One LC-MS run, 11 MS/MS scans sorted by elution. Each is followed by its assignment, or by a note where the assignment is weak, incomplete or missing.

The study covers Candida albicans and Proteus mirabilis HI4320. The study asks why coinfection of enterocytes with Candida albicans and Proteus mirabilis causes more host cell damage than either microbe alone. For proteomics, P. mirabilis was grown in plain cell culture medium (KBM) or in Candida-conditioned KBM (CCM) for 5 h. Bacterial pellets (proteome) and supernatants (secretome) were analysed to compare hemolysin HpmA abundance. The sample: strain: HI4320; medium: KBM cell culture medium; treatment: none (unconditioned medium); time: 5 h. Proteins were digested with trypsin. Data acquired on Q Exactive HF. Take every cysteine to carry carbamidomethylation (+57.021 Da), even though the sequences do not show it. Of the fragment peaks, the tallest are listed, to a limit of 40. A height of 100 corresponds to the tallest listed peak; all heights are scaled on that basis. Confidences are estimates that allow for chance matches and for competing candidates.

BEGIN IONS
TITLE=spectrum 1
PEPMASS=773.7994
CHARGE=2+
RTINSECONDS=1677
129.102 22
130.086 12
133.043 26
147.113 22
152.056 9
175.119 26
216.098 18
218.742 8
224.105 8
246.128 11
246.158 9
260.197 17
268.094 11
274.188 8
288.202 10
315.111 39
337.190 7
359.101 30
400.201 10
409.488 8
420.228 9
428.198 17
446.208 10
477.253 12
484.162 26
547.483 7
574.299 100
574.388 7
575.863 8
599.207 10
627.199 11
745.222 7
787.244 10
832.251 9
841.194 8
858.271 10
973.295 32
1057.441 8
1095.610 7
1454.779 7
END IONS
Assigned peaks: y1+ = 147.11, y2+ = 260.20, y3+ = 420.23, y4+ = 477.25, y5+ = 574.30, y9+ = 1057.44, b3+ = 359.10, b5+ = 627.20, b6+ = 787.24, b7+ = 858.27, b8+ = 973.30, y1-H2O+ = 129.10, y1-NH3+ = 130.09, a5+ = 599.21, int(PGC) = 315.11, int(PGCL) = 428.20, int(HCAD) = 484.16, Imm-C(cam) = 133.04
Assignment: [Delta:H(2)C(2)]-DGCMHCADPGCLK - highly likely, 85%; another sequence or form - less likely, 15%

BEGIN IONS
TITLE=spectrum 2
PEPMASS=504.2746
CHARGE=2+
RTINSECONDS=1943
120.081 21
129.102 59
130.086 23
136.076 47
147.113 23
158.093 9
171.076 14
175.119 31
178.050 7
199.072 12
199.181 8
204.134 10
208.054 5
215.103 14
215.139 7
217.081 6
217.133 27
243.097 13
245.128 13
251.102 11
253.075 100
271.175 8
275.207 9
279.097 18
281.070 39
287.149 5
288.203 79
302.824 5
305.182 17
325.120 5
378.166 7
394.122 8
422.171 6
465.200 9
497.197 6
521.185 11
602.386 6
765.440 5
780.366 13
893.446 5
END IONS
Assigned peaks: y1+ = 147.11, y2+ = 275.21, y5+ = 602.39, b2+ = 243.10, b4+ = 521.19, y1-H2O+ = 129.10, y1-NH3+ = 130.09, a2+ = 215.10, a3+ = 378.17, int(DYD) = 394.12, Imm-Y = 136.08
Assignment: [Delta:H(2)C(2)]-TDYDVIKK - more likely than not, 70%; another sequence or form - less likely, 30%

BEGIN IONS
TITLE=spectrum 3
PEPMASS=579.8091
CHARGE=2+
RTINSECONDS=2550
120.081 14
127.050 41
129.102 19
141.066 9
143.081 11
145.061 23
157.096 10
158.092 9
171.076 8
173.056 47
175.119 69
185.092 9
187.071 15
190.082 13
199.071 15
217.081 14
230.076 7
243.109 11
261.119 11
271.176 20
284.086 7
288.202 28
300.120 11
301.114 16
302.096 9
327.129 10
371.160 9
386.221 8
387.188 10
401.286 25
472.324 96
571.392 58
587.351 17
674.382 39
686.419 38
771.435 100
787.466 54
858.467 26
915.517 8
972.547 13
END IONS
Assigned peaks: y1+ = 175.12, y2+ = 288.20, y3+ = 401.29, y4+ = 472.32, y5+ = 571.39, y6+ = 686.42, y7+ = 787.47, y8+ = 915.52, y9+ = 972.55, b2+ = 187.07, y1-NH3+ = 158.09, y2-NH3+ = 271.18, int(N[Deamidated]G-CO) = 145.06, int(N[Deamidated]G) = 173.06, int(TD-H2O) = 199.07, int(TD) = 217.08, int(N[Deamidated]GQ) = 301.11, int(TDVA) = 387.19
Assignment: AN[Deamidated]GQTDVAIIR - almost certain, 98%

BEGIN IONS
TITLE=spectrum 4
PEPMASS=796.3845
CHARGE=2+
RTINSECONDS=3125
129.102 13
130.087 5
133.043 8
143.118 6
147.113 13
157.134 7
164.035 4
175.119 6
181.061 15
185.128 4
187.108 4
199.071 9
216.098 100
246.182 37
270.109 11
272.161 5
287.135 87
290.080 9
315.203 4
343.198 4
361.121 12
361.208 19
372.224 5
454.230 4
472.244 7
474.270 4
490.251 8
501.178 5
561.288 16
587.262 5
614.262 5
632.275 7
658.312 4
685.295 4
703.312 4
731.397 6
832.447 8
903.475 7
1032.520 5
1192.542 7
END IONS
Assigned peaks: y1+ = 147.11, y2+ = 246.18, y3+ = 361.21, y4+ = 490.25, y5+ = 561.29, y7+ = 731.40, y8+ = 832.45, y9+ = 903.48, y10+ = 1032.52, y11+ = 1192.54, b2+ = 216.10, b3+ = 287.14, y1-H2O+ = 129.10, y1-NH3+ = 130.09, y3-H2O+ = 343.20, y4-H2O+ = 472.24, b2-NH3+ = 199.07, b3-NH3+ = 270.11, int(AI-CO) = 157.13, int(AI) = 185.13, int(TGI) = 272.16, int(CE) = 290.08, Imm-C(cam) = 133.04
Assignment: SQAICEATGIAEN[Deamidated]VK - almost certain, 99%

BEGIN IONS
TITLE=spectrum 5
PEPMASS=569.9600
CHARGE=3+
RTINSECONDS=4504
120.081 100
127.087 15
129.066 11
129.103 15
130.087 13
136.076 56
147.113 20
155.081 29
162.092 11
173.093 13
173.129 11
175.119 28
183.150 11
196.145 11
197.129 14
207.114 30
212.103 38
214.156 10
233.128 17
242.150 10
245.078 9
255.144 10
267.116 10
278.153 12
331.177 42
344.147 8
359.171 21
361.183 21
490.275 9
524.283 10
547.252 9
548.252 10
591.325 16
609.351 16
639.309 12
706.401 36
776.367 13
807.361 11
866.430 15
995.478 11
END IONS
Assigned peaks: y1+ = 175.12, y5+ = 609.35, y6+ = 706.40, y7+ = 866.43, y8+ = 995.48, b2+ = 155.08, b3+ = 212.10, b4+ = 359.17, a2+ = 127.09, a4+ = 331.18, int(IQ-CO) = 214.16, int(IQ) = 242.15, Imm-F = 120.08
Assignment: [Delta:H(2)C(2)]-AGGFIQIECPPHTVR - highly likely, 85%; another sequence or form - less likely, 15%

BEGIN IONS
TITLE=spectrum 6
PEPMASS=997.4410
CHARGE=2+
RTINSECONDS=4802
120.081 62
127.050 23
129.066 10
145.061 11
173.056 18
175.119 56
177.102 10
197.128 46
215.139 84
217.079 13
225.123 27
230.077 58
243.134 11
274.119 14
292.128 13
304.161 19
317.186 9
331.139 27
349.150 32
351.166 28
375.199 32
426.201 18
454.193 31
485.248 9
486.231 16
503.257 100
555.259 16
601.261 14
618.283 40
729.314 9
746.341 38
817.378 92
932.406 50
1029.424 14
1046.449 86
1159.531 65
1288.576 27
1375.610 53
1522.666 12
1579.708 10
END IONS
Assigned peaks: y1+ = 175.12, y2+ = 304.16, y3+ = 375.20, y4+ = 503.26, y5+ = 618.28, y6+ = 746.34, y7+ = 817.38, y8+ = 932.41, y9+ = 1046.45, y10+ = 1159.53, y11+ = 1288.58, y12+ = 1375.61, y13+ = 1522.67, y14+ = 1579.71, b2+ = 243.13, y4-H2O+ = 485.25, y4-NH3+ = 486.23, y6-NH3+ = 729.31, y9-NH3+ = 1029.42, b2-H2O+ = 225.12, b5-H2O+ = 454.19, b6-H2O+ = 601.26, a2+ = 215.14, int(GN[Deamidated]-CO) = 145.06, int(GN[Deamidated]) = 173.06, int(ND) = 230.08, int(GFS-H2O) = 274.12, int(GFS) = 292.13, Imm-F = 120.08
Assignment: EIGN[Deamidated]GFSELNDAQDQAER - almost certain, 98%

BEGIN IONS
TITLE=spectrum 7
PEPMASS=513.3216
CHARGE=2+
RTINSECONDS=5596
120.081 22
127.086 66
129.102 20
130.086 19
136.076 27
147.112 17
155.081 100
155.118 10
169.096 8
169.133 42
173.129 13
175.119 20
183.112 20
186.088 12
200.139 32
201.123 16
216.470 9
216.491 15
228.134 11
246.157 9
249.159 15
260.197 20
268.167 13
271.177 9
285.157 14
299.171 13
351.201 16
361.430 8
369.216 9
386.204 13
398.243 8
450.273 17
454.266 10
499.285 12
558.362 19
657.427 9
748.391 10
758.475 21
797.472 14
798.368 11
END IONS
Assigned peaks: y1+ = 147.11, y2+ = 260.20, y5+ = 558.36, y6+ = 657.43, y7+ = 758.48, b2+ = 155.08, b3+ = 268.17, b4+ = 369.22, y1-H2O+ = 129.10, y1-NH3+ = 130.09, b4-H2O+ = 351.20, b5-H2O+ = 450.27, a2+ = 127.09, int(TV-CO) = 173.13, int(TV-H2O) = 183.11, int(AN) = 186.09, int(NI-CO) = 200.14, int(TV) = 201.12, int(NI) = 228.13, int(VAN) = 285.16, int(ANI) = 299.17, int(TVAN) = 386.20
Assignment: [Delta:H(2)C(2)]-AGLTVANIIK - highly likely, 90%

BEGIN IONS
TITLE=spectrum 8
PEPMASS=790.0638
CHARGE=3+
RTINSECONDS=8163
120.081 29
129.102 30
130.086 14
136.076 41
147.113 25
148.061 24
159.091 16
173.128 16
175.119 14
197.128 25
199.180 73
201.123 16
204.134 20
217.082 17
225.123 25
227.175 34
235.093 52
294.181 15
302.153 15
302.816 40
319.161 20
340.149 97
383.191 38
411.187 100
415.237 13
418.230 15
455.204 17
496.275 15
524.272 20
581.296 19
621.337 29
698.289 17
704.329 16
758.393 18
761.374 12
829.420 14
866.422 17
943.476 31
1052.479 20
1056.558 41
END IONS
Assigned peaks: y1+ = 148.06, y2+ = 235.09, b4+ = 455.20, b6+ = 698.29, y2-H2O+ = 217.08, Imm-F = 120.08
Assignment: [Delta:H(2)C(2)]-SGFHQDVPREDIIINSVTVSE - less likely, 35%; another sequence or form - more likely than not, 65%

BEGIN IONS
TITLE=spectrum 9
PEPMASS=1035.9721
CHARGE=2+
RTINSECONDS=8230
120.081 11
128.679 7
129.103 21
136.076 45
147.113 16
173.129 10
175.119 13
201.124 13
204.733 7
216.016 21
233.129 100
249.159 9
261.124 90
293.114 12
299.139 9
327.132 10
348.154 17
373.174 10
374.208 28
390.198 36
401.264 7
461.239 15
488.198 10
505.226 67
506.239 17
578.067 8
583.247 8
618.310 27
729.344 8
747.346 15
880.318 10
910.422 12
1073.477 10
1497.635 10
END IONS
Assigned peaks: y1+ = 147.11, y3+ = 390.20, y4+ = 505.23, y5+ = 618.31, y6+ = 747.35, y7+ = 910.42, y8+ = 1073.48, y11+ = 1497.64, b2+ = 201.12, b4+ = 461.24, y1-H2O+ = 129.10, y3-NH3+ = 373.17, y4-NH3+ = 488.20, y6-H2O+ = 729.34, a2+ = 173.13, int(PY-CO) = 233.13, int(PY) = 261.12, int(YE) = 293.11, int(YY-CO) = 299.14, int(YY) = 327.13, int(SPY) = 348.15, int(PYL) = 374.21, Imm-Y = 136.08
Assignment: ISPYLCTYYYEIN[Deamidated]NEK - almost certain, 98%

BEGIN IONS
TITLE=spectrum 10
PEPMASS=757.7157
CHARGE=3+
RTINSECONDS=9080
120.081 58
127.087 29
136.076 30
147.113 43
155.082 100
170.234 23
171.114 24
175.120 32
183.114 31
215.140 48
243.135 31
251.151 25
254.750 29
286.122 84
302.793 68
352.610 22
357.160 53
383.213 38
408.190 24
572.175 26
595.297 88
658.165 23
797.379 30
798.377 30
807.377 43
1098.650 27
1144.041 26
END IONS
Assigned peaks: y1+ = 175.12, y3+ = 383.21, y5+ = 595.30, y7+ = 807.38, b2+ = 155.08, b3+ = 286.12, b4+ = 357.16, a2+ = 127.09, int(AV) = 171.11, int(LE-CO) = 215.14, int(LE) = 243.14, Imm-F = 120.08
Assignment: [Delta:H(2)C(2)]-AGMAVGLAGLFLEAHPDPDHAR - about even, 40%; another sequence or form - about even, 60%

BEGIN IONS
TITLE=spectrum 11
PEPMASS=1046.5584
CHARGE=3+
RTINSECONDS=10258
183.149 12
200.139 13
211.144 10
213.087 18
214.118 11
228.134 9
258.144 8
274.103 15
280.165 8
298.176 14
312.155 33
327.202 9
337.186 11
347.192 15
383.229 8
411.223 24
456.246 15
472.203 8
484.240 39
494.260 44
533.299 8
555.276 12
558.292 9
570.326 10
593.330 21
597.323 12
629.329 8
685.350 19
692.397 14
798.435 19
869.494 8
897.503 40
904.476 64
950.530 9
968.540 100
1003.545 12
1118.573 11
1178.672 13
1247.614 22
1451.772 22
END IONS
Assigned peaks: y3+ = 347.19, y4+ = 494.26, y5+ = 593.33, y6+ = 692.40, y8+ = 904.48, y9+ = 1003.55, y10+ = 1118.57, y11+ = 1247.61, b6+ = 570.33, b7+ = 685.35, b8+ = 798.44, b9+ = 897.50, b10+ = 968.54, b11++ = 533.30, b12+ = 1178.67, b15+ = 1451.77, y2-H2O+ = 258.14, b10-H2O+ = 950.53, int(PL-CO) = 183.15, int(NI-CO) = 200.14, int(PL) = 211.14, int(PD) = 213.09, int(VN) = 214.12, int(NI) = 228.13, int(SGE) = 274.10, int(PLS-H2O) = 280.17, int(PLS) = 298.18, int(DVP) = 312.16, int(IVN) = 327.20, int(VPDV) = 411.22, int(EIVN) = 456.25, int(NIED) = 472.20, int(PLSGE) = 484.24, int(PDVVF) = 558.29, int(PLSGEI) = 597.32, int(PDVVFA) = 629.33
Assignment: [Delta:H(2)C(2)]-KGSGTIDIVAPLSGEIVNIEDVPDVVFAEK - more likely than not, 70%; another sequence or form - less likely, 30%